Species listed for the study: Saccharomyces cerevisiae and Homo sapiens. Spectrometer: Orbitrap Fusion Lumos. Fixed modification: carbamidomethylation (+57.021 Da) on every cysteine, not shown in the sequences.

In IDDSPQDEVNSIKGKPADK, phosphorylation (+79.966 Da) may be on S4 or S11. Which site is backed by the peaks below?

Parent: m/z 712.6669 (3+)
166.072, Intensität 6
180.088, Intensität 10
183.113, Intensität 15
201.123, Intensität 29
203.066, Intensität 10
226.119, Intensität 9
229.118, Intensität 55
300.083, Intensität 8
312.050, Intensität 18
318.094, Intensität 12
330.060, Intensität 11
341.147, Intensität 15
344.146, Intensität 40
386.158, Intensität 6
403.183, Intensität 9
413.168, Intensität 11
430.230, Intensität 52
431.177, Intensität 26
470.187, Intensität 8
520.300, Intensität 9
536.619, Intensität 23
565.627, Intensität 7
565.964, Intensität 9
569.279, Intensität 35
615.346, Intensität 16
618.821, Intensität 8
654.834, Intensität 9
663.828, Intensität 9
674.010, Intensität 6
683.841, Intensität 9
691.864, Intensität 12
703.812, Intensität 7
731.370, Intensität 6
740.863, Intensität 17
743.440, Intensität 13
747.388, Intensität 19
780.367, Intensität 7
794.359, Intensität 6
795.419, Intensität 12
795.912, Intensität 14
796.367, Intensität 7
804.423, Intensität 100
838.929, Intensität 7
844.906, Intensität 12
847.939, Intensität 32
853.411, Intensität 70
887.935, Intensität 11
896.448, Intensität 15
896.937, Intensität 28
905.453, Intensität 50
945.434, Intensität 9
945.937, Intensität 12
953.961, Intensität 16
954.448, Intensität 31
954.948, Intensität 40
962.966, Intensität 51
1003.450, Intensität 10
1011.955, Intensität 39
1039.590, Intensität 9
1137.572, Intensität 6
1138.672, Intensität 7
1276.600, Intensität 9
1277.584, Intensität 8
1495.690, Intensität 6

Modification at S11 explains b4 at 431.177, y11(2+) at 618.821 and y10 at 1137.572; modification at S4 does not. The site is S11: IDDSPQDEVNS[Phospho]IKGKPADK.

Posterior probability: 99%
Ion assignments:
m/z 201.123: a2
m/z 203.066: internal-DS
m/z 226.119: internal-PQ
m/z 229.118: b2
m/z 300.083: internal-DDS-H2O
m/z 318.094: internal-DDS
m/z 341.147: internal-PQD
m/z 344.146: b3
m/z 403.183: a4
m/z 413.168: b4-H2O
m/z 430.230: y4
m/z 431.177: b4
m/z 470.187: internal-PQDE
m/z 520.300: y10-H3PO4(2+)
m/z 615.346: y6
m/z 618.821: y11(2+)
m/z 691.864: y13-H3PO4(2+)
m/z 740.863: y13(2+)
m/z 743.440: y7
m/z 796.367: y14-NH3(2+)
m/z 804.423: y15-H3PO4(2+)
m/z 847.939: y16-H3PO4(2+)
m/z 853.411: y15(2+)
m/z 905.453: y17-H3PO4(2+)
m/z 945.434: y17-H2O(2+)
m/z 945.937: y17-NH3(2+)
m/z 954.448: y17(2+)
m/z 954.948: y17(2+) 13C
m/z 962.966: y18-H3PO4(2+)
m/z 1003.450: y18-NH3(2+)
m/z 1011.955: y18(2+)
m/z 1039.590: y10-H3PO4
m/z 1137.572: y10